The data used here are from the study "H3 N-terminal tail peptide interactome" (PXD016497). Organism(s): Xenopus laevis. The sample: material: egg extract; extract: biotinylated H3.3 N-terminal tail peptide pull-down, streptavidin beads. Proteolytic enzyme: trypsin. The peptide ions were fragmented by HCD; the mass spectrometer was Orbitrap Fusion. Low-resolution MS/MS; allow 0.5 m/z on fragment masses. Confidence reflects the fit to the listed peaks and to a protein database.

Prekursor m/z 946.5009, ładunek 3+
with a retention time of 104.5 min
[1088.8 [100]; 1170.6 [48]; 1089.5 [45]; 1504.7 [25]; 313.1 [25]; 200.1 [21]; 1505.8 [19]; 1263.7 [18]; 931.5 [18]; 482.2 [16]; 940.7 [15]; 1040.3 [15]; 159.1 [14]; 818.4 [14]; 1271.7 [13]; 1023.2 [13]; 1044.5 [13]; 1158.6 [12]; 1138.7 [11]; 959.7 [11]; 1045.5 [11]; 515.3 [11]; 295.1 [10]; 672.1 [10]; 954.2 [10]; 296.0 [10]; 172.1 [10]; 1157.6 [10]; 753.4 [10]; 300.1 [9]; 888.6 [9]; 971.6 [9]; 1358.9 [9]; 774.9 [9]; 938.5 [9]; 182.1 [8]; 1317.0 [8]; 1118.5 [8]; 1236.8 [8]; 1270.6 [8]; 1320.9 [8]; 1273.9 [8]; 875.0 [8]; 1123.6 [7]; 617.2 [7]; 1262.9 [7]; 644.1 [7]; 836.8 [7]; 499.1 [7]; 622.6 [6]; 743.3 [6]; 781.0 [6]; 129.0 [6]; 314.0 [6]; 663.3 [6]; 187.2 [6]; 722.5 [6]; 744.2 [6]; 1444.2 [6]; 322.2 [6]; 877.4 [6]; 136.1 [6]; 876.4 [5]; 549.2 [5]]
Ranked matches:
1. QAIWYPSETQEPHLILLTSDNILR [99%]
Mass error: +1.7 ppm | Backbone bonds with an ion: 11 of 23 | Measured neutral mass: 2836.481 Da | Order taken from the database: Q1-A2, S7-E11, P12-L14, T18-D20, N21-R24
Annotation:
[1088.8 [100] = y19^2; 1170.6 [48] = y20^2; 1089.5 [45] = unknown; 1504.7 [25] = y13; 313.1 [25] = b3; 200.1 [21] = b2; 1505.8 [19] = y13 isotope; 1263.7 [18] = unknown; 931.5 [18] = y8; 482.2 [16] = b4-NH3; 940.7 [15] = p-H2O^3; 1040.3 [15] = y18^2; 159.1 [14] = immonium W; 818.4 [14] = y7; 1271.7 [13] = unknown; 1023.2 [13] = unknown; 1044.5 [13] = y9; 1158.6 [12] = unknown; 1138.7 [11] = unknown; 959.7 [11] = unknown; 1045.5 [11] = y9 isotope; 515.3 [11] = y4; 295.1 [10] = b3-H2O; 672.1 [10] = unknown; 954.2 [10] = b16^2; 296.0 [10] = unknown; 172.1 [10] = a2; 1157.6 [10] = y10; 753.4 [10] = y13^2; 300.1 [9] = unknown; 888.6 [9] = b15-H2O^2; 971.6 [9] = unknown; 1358.9 [9] = unknown; 774.9 [9] = unknown; 938.5 [9] = unknown; 182.1 [8] = b2-H2O; 1317.0 [8] = unknown; 1118.5 [8] = unknown; 1236.8 [8] = unknown; 1270.6 [8] = unknown; 1320.9 [8] = unknown; 1273.9 [8] = unknown; 875.0 [8] = unknown; 1123.6 [7] = unknown; 617.2 [7] = unknown; 1262.9 [7] = unknown; 644.1 [7] = unknown; 836.8 [7] = unknown; 499.1 [7] = b4; 622.6 [6] = unknown; 743.3 [6] = unknown; 781.0 [6] = unknown; 129.0 [6] = unknown; 314.0 [6] = unknown; 663.3 [6] = unknown; 187.2 [6] = unknown; 722.5 [6] = unknown; 744.2 [6] = unknown; 1444.2 [6] = unknown; 322.2 [6] = unknown; 877.4 [6] = unknown; 136.1 [6] = immonium Y; 876.4 [5] = unknown; 549.2 [5] = unknown]